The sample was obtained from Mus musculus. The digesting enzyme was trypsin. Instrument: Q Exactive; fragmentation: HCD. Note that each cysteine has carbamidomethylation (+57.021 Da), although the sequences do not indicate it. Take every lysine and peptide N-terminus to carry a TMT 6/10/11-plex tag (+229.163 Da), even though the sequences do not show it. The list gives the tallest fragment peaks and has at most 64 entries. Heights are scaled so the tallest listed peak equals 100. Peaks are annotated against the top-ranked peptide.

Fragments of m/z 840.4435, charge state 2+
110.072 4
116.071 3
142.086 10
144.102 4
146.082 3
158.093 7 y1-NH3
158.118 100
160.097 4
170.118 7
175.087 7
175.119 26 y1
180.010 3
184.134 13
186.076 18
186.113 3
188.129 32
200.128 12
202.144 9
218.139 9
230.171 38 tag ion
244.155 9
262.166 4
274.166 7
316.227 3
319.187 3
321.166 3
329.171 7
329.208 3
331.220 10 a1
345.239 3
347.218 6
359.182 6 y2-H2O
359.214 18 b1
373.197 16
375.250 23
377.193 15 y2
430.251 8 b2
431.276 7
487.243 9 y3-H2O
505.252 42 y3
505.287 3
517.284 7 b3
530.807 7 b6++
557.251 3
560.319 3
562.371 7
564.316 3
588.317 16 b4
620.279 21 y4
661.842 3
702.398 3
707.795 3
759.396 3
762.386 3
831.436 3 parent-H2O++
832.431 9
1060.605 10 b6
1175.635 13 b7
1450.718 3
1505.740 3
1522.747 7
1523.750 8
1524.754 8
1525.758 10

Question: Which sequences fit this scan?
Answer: EASAKDDQW[+15.9949]R
Reliability: 90%

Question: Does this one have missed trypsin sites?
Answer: Yes; the enzyme missed 1, after K5.

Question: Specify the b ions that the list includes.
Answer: b1, b2, b3, b4, b6 and b7.

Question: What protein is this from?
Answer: Myomesin-1 (Myom1, Q62234), residues 1061 to 1070.